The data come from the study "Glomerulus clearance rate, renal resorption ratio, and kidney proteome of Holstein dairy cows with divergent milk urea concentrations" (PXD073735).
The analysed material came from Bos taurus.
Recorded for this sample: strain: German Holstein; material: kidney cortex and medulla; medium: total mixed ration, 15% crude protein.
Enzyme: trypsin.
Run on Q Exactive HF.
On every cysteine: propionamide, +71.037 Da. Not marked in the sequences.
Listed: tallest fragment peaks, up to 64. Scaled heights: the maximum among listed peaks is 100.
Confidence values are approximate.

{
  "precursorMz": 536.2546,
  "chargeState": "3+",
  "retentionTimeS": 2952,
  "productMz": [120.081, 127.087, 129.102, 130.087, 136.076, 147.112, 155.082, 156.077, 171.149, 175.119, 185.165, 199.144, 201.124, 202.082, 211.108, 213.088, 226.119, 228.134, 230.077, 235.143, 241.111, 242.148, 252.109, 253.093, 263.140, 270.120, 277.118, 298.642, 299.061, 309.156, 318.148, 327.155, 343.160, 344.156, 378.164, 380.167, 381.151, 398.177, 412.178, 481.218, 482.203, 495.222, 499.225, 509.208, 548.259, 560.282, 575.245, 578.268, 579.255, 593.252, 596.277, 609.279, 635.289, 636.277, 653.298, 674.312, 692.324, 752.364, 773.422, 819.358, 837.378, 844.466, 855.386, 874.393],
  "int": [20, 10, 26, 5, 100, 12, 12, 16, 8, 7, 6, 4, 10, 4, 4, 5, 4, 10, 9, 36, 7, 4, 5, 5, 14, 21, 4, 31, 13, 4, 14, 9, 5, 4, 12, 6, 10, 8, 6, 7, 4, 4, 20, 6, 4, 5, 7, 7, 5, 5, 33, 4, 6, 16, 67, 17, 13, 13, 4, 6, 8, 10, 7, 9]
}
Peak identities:
m/z 156.077: y1 +H
m/z 270.120: y2 +N
m/z 398.177: y3 +Q
m/z 499.225: y4 +T
m/z 596.277: y5 +P
m/z 298.642: y5²⁺
m/z 653.298: y6 +G
m/z 327.155: y6²⁺
m/z 752.364: y7 +V
m/z 263.140: b2 +YV
m/z 378.164: b3 +D
m/z 692.324: b7
m/z 855.386: b8 +Y
m/z 252.109: y2-H2O
m/z 253.093: y2-NH3
m/z 380.167: y3-H2O
m/z 381.151: y3-NH3
m/z 481.218: y4-H2O
m/z 482.203: y4-NH3
m/z 241.111: y4-H2O²⁺
m/z 578.268: y5-H2O
m/z 579.255: y5-NH3
m/z 635.289: y6-H2O
m/z 636.277: y6-NH3
m/z 318.148: y6-H2O²⁺
m/z 674.312: b7-H2O
m/z 837.378: b8-H2O
m/z 235.143: a2
m/z 127.087: internal-GP-CO
m/z 155.082: internal-GP
m/z 202.082: internal-GGS
m/z 228.134: internal-LGG
m/z 343.160: internal-DLGG
m/z 344.156: internal-TQN
m/z 136.076: Imm-Y
Ranking: {"YVDLGGSYVGPTQNH": "99%"}
Modified residues: none
Theoretical neutral mass: 1605.7423 Da
Mass error: -0.2 ppm
Intensity explained: 72%
Cleavages seen: 10 of 14
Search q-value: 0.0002
Protein's organism: Bos taurus
Measured neutral mass: 1605.742 Da
Cleavage: one end was not made by the enzyme
Order not shown by the fragments: Y1-V2, L4-S7